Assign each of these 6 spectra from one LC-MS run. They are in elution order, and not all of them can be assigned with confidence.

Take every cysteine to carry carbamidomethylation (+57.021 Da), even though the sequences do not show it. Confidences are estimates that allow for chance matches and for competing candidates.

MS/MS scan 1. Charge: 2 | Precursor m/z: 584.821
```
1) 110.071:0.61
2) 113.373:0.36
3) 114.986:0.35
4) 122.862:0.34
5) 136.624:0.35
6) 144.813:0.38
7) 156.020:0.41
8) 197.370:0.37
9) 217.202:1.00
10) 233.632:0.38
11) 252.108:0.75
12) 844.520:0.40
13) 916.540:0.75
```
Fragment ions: 916.540 is y8, 252.108 is b2 +HN, 110.071 is H immonium
Peptide matches:
1) HNPISSMLLR via the M+1 peak (tentative, 45%)

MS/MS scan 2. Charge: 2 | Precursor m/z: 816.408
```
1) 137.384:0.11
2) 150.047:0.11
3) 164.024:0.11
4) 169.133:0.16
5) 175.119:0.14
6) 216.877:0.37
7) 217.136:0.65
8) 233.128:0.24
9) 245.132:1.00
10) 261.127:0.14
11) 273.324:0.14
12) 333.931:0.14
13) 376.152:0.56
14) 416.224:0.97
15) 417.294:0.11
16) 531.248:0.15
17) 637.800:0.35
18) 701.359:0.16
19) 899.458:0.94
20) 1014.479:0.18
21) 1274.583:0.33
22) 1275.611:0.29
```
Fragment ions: 175.119 is y1 +R, 416.224 is y4 +GPS, 531.248 is y5 +N(+0.98), 701.359 is y7 +GI, 899.458 is y9 +PT, 1014.479 is y10 +D, 1274.583 is y12 +PY, 637.800 is y12++, 245.132 is b2 +IM, 217.136 is a2, 376.152 is internal-PYD
Peptide matches:
1) IMLPYDPTGIN(+0.98)GPSR (confident, 99%)
Theoretical neutral mass: 1630.8025 Da
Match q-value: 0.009

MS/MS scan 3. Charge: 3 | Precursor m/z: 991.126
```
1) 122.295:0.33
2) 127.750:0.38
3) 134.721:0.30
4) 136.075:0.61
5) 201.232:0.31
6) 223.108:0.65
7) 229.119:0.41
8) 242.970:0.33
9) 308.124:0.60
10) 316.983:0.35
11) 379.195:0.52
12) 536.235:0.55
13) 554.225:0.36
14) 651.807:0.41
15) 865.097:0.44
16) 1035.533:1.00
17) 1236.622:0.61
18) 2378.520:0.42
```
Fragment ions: 1035.533 is y9, 1236.622 is y11 +NS, 308.124 is b3 +SYG, 536.235 is b5 +VE, 223.108 is a2, 229.119 is internal-VE, 136.075 is Y immonium
Peptide matches:
1) SYGVEIPTNYSYSCINSPSEYEAVLK via the M+1 peak (doubtful, 35%)
2) SYGVEIPTN(+0.98)YSYSCINSPSEYEAVLK (doubtful, 20%)
Either deamidation, or the instrument picked a heavier isotope.

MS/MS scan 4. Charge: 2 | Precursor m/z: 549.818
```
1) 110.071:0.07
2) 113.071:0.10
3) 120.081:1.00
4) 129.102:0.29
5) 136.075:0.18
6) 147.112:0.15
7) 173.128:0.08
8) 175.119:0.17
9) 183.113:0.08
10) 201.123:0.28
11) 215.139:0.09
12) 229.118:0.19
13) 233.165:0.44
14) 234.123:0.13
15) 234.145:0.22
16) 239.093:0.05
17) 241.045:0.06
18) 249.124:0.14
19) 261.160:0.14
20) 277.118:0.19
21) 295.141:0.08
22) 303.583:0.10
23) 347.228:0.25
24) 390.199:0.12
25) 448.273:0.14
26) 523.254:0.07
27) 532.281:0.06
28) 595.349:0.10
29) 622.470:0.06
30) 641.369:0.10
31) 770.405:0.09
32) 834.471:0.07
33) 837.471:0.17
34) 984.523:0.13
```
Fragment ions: 147.112 is y1 +K, 234.145 is y2 +S, 347.228 is y3 +L, 448.273 is y4 +T, 595.349 is y5 +F, 837.471 is y7 +EI, 984.523 is y8 +F, 261.160 is b2 +IF, 390.199 is b3 +E, 129.102 is y1-H2O, 233.165 is a2, 173.128 is internal-LS-CO, 183.113 is internal-LS-H2O, 201.123 is internal-LS, 215.139 is internal-TL, 249.124 is internal-FT, 277.118 is internal-FE, 120.081 is F immonium
Peptide matches:
1) IFEIFTLSK via the M+1 peak (confident, 99%)
Theoretical neutral mass: 1096.6168 Da
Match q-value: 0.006

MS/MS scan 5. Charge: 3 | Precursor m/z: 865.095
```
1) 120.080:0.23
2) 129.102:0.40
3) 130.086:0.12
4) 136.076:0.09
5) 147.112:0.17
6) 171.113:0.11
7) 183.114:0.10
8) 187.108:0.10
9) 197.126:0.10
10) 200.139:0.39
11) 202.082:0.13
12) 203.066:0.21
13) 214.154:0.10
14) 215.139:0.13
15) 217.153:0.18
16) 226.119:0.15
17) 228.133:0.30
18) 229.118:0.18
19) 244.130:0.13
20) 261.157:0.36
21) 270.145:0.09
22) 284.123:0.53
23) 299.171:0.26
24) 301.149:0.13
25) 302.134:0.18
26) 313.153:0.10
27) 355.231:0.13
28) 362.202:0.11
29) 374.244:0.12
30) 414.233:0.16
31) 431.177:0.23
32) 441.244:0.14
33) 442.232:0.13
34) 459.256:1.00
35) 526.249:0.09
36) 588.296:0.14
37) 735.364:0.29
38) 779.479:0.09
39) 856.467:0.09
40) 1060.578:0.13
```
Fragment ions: 147.112 is y1 +K, 261.157 is y2 +N, 362.202 is y3 +T, 459.256 is y4 +P, 588.296 is y5 +E, 735.364 is y6 +F, 203.066 is b2 +DS, 302.134 is b3 +V, 431.177 is b4 +E, 129.102 is y1-H2O, 130.086 is y1-NH3, 244.130 is y2-NH3, 441.244 is y4-H2O, 442.232 is y4-NH3, 284.123 is b3-H2O, 526.249 is b5-H2O, 187.108 is internal-SV, 202.082 is internal-SN, 229.118 is internal-VE, 301.149 is internal-SNV, 414.233 is internal-ISNV, 120.080 is F immonium
Peptide matches:
1) DSVELISNVLDKQDSDVFEPTNK via the M+1 peak (fairly confident, 90%)
Theoretical neutral mass: 2591.2603 Da
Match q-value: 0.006

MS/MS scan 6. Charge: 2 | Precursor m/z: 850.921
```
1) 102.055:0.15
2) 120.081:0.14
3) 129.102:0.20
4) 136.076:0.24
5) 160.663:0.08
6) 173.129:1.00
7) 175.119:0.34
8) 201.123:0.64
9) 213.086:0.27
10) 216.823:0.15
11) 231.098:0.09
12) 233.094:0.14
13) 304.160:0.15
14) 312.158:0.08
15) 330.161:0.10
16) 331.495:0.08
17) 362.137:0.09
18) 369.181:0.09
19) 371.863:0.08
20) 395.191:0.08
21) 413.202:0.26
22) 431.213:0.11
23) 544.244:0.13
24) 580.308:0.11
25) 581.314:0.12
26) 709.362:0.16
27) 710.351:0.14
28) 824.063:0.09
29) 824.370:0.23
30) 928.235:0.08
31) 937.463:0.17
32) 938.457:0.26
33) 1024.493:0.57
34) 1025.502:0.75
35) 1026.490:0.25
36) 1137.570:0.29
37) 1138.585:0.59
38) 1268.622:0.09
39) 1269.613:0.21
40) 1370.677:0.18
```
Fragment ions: 175.119 is y1 +R, 304.160 is y2 +E, 580.308 is y4 +YI, 824.370 is y6 +DE, 937.463 is y7 +L, 1024.493 is y8 +S, 1137.570 is y9 +L, 1268.622 is y10 +M, 201.123 is b2 +SL, 330.161 is b3 +E, 431.213 is b4 +T, 312.158 is b3-H2O, 413.202 is b4-H2O, 544.244 is b5-H2O, 173.129 is a2, 213.086 is internal-ET-H2O, 231.098 is internal-ET, 233.094 is internal-TM, 362.137 is internal-ETM, 102.055 is E immonium, 136.076 is Y immonium, 581.314 is y4 iso1, 1025.502 is y8 iso1
Peptide matches:
1) SLETMLSLDEYIER via the M+2 peak (confident, 99%)
Theoretical neutral mass: 1697.8182 Da

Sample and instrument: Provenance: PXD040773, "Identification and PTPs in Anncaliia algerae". Sample species: Anncaliia algerae. The protease used was trypsin. Mass spectrometer: Q Exactive HF. Fragmentation method: HCD.